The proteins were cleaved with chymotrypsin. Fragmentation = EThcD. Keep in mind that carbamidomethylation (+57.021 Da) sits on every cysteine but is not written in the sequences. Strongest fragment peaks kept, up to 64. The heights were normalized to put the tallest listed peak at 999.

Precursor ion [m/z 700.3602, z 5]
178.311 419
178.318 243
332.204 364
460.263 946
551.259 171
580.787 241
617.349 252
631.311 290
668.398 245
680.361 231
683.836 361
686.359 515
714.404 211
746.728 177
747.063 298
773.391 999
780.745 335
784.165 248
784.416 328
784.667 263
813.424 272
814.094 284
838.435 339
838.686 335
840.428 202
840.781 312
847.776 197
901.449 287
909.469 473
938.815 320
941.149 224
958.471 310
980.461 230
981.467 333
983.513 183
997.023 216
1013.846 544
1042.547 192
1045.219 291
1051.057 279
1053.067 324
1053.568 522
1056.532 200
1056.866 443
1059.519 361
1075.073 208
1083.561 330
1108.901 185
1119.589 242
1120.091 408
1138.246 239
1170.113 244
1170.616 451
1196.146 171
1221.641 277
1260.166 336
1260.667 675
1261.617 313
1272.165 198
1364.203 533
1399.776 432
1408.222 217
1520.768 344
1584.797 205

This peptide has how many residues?
Residues: 32.

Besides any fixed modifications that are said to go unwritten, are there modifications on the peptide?
Negative.

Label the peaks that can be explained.
y12^2+ = 683.84, z5 = 551.26, z8 = 980.46, z20^2+ = 1119.59, z20^3+ = 746.73, z21^2+ = 1170.11, z22^3+ = 814.09, z23^3+ = 847.78, z25^3+ = 909.47, z28^3+ = 1013.85, z29^3+ = 1056.53, c3 = 332.20, c4 = 460.26, c6 = 686.36, c7 = 773.39, c8 = 901.45, c9 = 958.47, c10 = 1059.52, c11^2+ = 580.79, c12 = 1261.62, c12^2+ = 631.31, c16^2+ = 840.43, c19^2+ = 997.02, c20^2+ = 1075.07, c24^2+ = 1260.17, c27^3+ = 983.51, c29^3+ = 1045.22, c30^3+ = 1083.56, z6+1 = 680.36, z8+1 = 981.47, z20^3+ 13C = 747.06, z29^3+ 13C = 1056.87, z20^2+ 13C = 1120.09, z21^2+ 13C = 1170.62, c24^2+ 13C = 1260.67

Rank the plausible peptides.
1. ASRQEPSQGTTTFAVTSILRVAAEDWKKGDTF (prob. 0.99)

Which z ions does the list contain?
z5, z8, z20, z21, z22, z23, z25, z28 and z29.

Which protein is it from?
Immunoglobulin heavy constant alpha 1 (IGHA1, P01876), residues 280 to 311.

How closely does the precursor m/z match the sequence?
We calculate m/z 700.3590, so the error is +1.7 ppm.